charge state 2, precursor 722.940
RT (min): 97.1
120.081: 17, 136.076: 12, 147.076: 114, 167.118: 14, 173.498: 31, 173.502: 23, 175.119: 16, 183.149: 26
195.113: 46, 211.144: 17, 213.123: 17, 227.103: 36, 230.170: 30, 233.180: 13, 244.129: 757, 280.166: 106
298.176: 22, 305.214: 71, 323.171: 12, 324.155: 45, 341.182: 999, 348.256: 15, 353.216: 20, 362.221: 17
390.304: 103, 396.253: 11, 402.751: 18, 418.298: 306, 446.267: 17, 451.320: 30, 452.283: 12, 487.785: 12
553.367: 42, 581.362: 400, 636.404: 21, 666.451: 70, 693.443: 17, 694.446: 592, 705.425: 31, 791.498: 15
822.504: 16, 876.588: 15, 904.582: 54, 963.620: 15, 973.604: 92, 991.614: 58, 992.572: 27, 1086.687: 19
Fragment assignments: y1 +Q 147.076; y2 +P 244.129; y3 +P 341.182; b1 +(+304.21)-I 418.298; b2 +Y 581.362; b3 +L 694.446; b4 +P 791.498; b5 +L 904.582; b6 +S 991.614; y2-NH3 227.103; y3-H2O 323.171; y3-NH3 324.155; b6-H2O 973.604; b7-H2O 1086.687; a1 390.304; a2 553.367; a3 666.451; a5 876.588; a6 963.620; internal PP-CO 167.118; internal LP-CO 183.149; internal PP 195.113; internal LP 211.144; internal PLS-H2O 280.166; internal PLS 298.176; Y immonium 136.076; whole tag 305.214
Potential peptides:
  (+304.21)-IYLPLSLPPQ | very strong, 99%
Modified residues: a TMTpro tag on the N-terminus
Formula: C64[13C]7H114N12[15N]2O17
Share of listed intensity explained: 91%
From protein: ATP synthase complex subunit 8 (Mt-atp8, Q5UAJ5)
Species: Rattus norvegicus

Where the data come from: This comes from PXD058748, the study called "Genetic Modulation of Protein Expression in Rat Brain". The sample is from Rattus norvegicus. The sample: material: whole brain. Digestion protease: trypsin. Which instrument and fragmentation? Orbitrap Fusion and HCD.